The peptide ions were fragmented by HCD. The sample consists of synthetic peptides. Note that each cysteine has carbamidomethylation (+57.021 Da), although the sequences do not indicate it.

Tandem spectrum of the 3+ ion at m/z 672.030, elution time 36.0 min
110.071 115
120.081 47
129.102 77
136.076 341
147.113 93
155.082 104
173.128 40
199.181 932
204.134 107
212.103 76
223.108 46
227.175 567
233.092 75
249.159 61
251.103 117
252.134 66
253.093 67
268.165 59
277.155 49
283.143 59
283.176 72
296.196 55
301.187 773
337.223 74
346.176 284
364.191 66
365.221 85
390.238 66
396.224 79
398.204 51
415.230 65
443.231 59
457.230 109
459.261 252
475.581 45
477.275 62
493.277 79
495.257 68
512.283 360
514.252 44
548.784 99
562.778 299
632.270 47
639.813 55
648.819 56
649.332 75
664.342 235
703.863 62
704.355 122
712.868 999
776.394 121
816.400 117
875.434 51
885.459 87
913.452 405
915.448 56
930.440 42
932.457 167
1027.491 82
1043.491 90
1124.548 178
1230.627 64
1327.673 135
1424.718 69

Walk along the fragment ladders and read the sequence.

Given a precursor m/z of 672.030 and a charge of 3+, the neutral mass equals 2013.068 Da.

y ions, from the C-terminus, starting at water plus a proton (19.018):
y1 147.113: +128.095 = K
y2 204.134: +57.021 = G
y3 301.187: +97.053 = P
y4 415.230: +114.043 = N
y5 512.283: +97.053 = P
y ion 875.434: +363.151 = unidentified residues
y ion 932.457: +57.023 = G
y ion 1230.627: +298.170 = unidentified residues
y ion 1327.673: +97.046 = P
y ion 1424.718: +97.045 = P
Last y ion to whole peptide (MH+): 589.36 = unidentified residues

b ions read from the N-terminal end; the starting point is a proton (1.007):
b2 227.175: +226.168 = a gap consistent with L/I + L/I
b3 390.238: +163.063 = Y
b4 477.275: +87.037 = S

b 477.275 plus y 1424.718 differs from the neutral mass plus two protons by 113.09 = L/I

The steps fix <gap 226.168>YSLPP<gap 298.170>G<gap 363.151>PNPGK, where a mass stands for residues that they leave open. L = Leu or Ile.

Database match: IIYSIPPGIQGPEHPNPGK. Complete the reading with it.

II weighs 226.168, for the gap of 226.168.
GIQ weighs 298.164, for the gap of 298.170.
PEH weighs 363.154, for the gap of 363.151.
Its calculated mass is 2013.068 Da, and the precursor gives 2013.068.

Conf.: 0.99
Assignments:
* 712.868 = y(14)^2
* 199.181 = a(2)
* 301.187 = y(3)
* 227.175 = b(2)
* 512.283 = y(5)
* 136.076 = Imm-Y
* 459.261 = b(4)-H2O
* 664.342 = y(13)^2
* 932.457 = y(9)
* 1327.673 = y(13)
* 704.355 = y(14)-NH3^2
* 251.103 = int. YS
* 110.071 = Imm-H
* 204.134 = y(2)
* 155.082 = int. PG
* 147.113 = y(1)
* 1043.491 = y(10)-NH3
* 885.459 = y(17)-H2O^2
* 365.221 = int. IPPG
* 493.277 = int. PPGIQ
* 396.224 = int. PGIQ
* 129.102 = y(1)-H2O
* 212.103 = int. PN
* 233.092 = int. YS-H2O
* 283.176 = y(3)-H2O
* 1424.718 = y(14)
* 495.257 = y(5)-NH3
* 390.238 = b(3)
* 252.134 = int. PPG
* 415.230 = y(4)
* 1230.627 = y(12)
* 703.863 = y(14)-H2O^2
* 477.275 = b(4)
* 249.159 = int. IY-CO
* 268.165 = int. PGI
* 875.434 = y(8)
* 398.204 = y(4)-NH3
* 277.155 = int. IY
* 223.108 = int. YS-CO